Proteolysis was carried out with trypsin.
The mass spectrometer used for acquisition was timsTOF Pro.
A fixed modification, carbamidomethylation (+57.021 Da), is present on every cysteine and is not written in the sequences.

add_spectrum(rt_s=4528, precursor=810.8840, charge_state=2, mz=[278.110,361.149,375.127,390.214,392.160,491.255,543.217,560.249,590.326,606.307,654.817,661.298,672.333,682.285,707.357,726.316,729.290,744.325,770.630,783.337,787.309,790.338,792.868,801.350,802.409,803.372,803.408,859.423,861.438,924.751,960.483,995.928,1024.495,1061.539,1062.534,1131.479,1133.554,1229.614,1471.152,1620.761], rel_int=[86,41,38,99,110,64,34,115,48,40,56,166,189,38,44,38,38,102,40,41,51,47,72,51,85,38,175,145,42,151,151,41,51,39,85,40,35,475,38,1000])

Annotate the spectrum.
{"390.214": "y4", "491.255": "y5", "590.326": "y6", "802.409": "y8", "859.423": "y9", "960.483": "y10", "1061.539": "y11", "1229.614": "y13", "672.333": "y14++", "278.110": "b2", "392.160": "b3", "560.249": "b5", "661.298": "b6", "606.307": "y13-H2O++", "375.127": "b3-NH3", "543.217": "b5-NH3", "744.325": "b7-H2O", "801.350": "b8-H2O", "1620.761": "p"}

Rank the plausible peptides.
YNNPATTGPDVTTGGR
Chance of being right: 99%

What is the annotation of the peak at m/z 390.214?
m/z 390.214 corresponds to y4, i.e. the last 4 residues (TGGR), charge 1+.

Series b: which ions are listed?
b2, b3, b5 and b6.

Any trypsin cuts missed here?
It has none.

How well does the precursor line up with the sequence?
A theoretical m/z of 810.8843 puts the error at -0.3 ppm.